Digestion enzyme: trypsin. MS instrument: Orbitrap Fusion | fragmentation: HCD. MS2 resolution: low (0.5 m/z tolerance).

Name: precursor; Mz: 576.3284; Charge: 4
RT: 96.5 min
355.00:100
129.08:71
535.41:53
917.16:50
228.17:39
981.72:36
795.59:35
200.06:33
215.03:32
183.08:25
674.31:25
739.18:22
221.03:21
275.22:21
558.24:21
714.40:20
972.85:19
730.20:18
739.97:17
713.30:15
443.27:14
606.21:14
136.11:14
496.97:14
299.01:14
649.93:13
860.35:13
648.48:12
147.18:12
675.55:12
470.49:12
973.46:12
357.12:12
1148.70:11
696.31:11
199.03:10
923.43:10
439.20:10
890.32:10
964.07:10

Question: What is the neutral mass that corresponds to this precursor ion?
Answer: It comes to 2301.284 Da, via (m/z − 1.00728) × 4.

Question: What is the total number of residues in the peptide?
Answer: 19 residues long.

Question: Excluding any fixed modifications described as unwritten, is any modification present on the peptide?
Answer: Negative.

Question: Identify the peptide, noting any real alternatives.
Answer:
#1 LNLENEIESLKEELIFLKK | 0.99

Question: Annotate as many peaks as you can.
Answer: 129.08 is y1-H2O | 147.18 is y1 | 200.06 is a2 | 228.17 is b2 | 275.22 is y2 | 470.49 is b4 | 535.41 is y4 | 648.48 is y5 | 674.31 is y11(2+) | 696.31 is b6-NH3 | 713.30 is b6 | 739.18 is y12(2+) | 795.59 is y13(2+) | 860.35 is y14(2+) | 917.16 is y15(2+) | 981.72 is y16(2+)

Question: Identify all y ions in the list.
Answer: y1, y2, y4, y5, y11, y12, y13, y14, y15 and y16.